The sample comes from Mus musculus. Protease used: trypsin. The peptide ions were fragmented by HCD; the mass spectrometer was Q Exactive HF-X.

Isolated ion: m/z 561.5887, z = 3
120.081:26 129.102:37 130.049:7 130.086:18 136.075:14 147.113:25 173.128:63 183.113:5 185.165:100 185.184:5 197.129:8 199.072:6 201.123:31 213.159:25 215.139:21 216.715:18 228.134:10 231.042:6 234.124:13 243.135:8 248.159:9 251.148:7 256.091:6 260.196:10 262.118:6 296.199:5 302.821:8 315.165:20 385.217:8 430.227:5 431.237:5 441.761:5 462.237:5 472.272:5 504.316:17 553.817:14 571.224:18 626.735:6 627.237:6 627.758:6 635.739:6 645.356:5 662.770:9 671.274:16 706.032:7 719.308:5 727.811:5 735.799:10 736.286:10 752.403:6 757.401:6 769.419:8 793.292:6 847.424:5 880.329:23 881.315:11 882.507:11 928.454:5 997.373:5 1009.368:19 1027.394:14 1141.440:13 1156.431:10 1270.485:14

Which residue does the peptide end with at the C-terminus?
K, that is, lysine.

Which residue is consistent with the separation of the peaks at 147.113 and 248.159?
With a residue mass of 101.048, threonine (T) matches the gap of 101.046.

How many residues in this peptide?
Length: 12 residues.

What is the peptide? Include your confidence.
VLSLNFSEC(+305.07)HTK (fairly high)

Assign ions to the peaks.
a2+	185.165
y1-H2O+	129.102
immonium F	120.081
y1+	147.113
b2+	213.159
internal SLN	315.165
y6+	1009.368
y1-NH3+	130.086
y8+	1270.485
y10++	735.799
y7+	1156.431
y2+	248.159
y3+	385.217
y4+	793.292
y8-NH3++	627.237
y8++	635.739
y8-H2O++	626.735

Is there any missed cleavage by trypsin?
It has none.

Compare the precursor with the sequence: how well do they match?
Error +0.2 ppm vs. calculated m/z 561.5886.

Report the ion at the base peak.
That's a2+ at m/z 185.165, in other words the first 2 residues (VL), charge 1+, minus CO.

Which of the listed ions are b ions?
b2.